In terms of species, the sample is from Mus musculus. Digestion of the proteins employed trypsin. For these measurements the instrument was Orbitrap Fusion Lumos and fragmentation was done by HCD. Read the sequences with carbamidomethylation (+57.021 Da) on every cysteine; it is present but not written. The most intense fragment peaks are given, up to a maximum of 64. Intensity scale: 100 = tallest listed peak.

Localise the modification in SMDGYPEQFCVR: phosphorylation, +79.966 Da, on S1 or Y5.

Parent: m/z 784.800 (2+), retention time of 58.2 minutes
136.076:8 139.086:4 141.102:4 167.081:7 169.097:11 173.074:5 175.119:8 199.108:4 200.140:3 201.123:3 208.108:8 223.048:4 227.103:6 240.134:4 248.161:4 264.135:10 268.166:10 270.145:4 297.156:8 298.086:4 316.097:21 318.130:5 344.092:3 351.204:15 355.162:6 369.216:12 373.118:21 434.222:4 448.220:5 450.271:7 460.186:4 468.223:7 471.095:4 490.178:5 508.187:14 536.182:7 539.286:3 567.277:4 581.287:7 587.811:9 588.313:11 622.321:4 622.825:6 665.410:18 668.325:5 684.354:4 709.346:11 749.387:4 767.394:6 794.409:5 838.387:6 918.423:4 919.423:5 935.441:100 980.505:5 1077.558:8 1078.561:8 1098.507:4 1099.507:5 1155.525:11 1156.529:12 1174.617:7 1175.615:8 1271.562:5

When tested against b4 at 471.095, y8 at 1098.507 and y9 at 1155.525, the placement at S1 holds and the placement at Y5 does not. Modified at S1: S[Phospho]MDGYPEQFCVR.

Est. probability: 0.99
Fragment assignments:
- 175.119: y1 +R
- 434.222: y3 +CV
- 581.287: y4 +F
- 709.346: y5 +Q
- 838.387: y6 +E
- 935.441: y7 +P
- 468.223: y7++
- 1098.507: y8 +Y
- 1155.525: y9 +G
- 471.095: b4
- 918.423: y7-NH3
- 316.097: b3-H3PO4
- 373.118: b4-H3PO4
- 536.182: b5-H3PO4
- 199.108: internal PE-CO
- 227.103: internal PE
- 355.162: internal PEQ
- 136.076: imm. Y
- 919.423: y7-NH3 isotope
- 1099.507: y8 isotope
- 1156.529: y9 isotope